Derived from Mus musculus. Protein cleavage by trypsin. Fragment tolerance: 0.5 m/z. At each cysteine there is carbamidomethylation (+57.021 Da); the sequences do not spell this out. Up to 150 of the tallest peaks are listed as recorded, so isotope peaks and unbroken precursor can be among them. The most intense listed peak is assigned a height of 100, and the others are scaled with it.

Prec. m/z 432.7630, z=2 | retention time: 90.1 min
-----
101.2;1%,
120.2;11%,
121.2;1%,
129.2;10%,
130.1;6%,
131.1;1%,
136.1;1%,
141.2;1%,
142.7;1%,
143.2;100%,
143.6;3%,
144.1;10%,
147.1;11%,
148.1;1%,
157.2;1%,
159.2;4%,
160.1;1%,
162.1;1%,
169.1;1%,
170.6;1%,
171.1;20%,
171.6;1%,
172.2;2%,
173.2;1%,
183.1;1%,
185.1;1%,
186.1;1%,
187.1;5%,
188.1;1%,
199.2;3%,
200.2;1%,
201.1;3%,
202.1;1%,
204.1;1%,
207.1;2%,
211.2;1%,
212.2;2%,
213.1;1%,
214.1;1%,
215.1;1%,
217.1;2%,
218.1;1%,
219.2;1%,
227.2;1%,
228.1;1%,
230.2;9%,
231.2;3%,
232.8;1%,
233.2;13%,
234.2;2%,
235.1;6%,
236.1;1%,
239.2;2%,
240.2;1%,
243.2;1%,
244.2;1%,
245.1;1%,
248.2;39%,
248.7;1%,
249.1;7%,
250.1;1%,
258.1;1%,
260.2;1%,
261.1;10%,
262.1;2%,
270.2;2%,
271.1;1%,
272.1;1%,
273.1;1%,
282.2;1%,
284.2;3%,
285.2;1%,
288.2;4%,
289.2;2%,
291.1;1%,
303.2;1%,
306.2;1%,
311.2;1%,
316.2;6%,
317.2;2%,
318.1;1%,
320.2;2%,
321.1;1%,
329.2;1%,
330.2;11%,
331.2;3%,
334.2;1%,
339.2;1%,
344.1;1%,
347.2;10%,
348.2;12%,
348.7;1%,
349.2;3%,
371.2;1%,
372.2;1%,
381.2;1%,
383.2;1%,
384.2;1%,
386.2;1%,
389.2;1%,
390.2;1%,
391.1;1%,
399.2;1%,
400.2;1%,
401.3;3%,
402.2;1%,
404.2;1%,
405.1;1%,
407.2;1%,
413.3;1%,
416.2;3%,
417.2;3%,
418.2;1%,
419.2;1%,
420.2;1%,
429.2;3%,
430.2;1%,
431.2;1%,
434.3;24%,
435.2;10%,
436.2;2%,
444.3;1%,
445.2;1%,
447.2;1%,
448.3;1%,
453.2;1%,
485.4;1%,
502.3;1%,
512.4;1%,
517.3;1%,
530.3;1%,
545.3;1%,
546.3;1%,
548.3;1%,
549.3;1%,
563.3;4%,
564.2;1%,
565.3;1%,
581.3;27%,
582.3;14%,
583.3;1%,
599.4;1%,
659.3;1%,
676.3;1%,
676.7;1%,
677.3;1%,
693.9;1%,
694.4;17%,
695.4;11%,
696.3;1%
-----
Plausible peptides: {"GLLFSVTK": "fairly high"}
Modified residues: none
Chemical formula: C41H69N9O11
Monoisotopic mass: 863.5117 Da
Error: -0.2 ppm
Share of listed intensity explained: 53%
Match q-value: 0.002
Source protein: SEC14-like 3 (S. cerevisiae) (Sec14l3, Q5SQ27)
Species: Mus musculus
Residues whose order the peaks leave open: G1-L2, F4-S5
Assignments: a2 = 143.2, y2 = 248.2, y5 = 581.3, b2 = 171.1, y6 = 694.4, y3-NH3 = 330.2, imm(F) = 120.2, y1 = 147.1, y1-H2O = 129.2, y3 = 347.2, y2-H2O = 230.2, y5-H2O = 563.3, y4-NH3 = 417.2, y4-H2O = 416.2, b3 = 284.2, y5-H2O isotope = 564.2, y4-NH3 isotope = 418.2